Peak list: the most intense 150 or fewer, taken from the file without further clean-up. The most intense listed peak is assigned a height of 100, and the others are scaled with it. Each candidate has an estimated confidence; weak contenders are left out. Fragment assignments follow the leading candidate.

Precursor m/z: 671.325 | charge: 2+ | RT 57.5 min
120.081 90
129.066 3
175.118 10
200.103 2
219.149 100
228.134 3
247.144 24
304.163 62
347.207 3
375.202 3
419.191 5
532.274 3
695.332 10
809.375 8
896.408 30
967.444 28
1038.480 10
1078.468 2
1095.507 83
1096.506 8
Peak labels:
- 120.081: imm F
- 129.066: int(GA)
- 175.118: y1
- 200.103: int(GAA)
- 219.149: a2
- 228.134: int(VGA)
- 247.144: b2
- 304.163: b3
- 347.207: a4
- 375.202: b4
- 419.191: y3
- 532.274: y4
- 695.332: y5
- 809.375: y6
- 896.408: y7
- 967.444: y8
- 1038.480: b10
- 1078.468: y10-NH3
- 1095.507: y10
- 1096.506: y10 13C
Assignment: FVGAASNYIDER
Chance of being right: 99%
Modified residues: none | Formula: C59H88N16O20 | Calculated mass: 1340.6361 Da | Share of listed intensity explained: 100% | Measured neutral mass: 1340.635 Da | Order not fixed by the main ion series: F1-V2

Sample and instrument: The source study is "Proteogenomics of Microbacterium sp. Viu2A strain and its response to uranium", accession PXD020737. The sample under study is from Microbacterium sp. Conditions of this sample: strain: Viu2A. Peptides were produced with trypsin as the protease. Instrument | Q Exactive HF.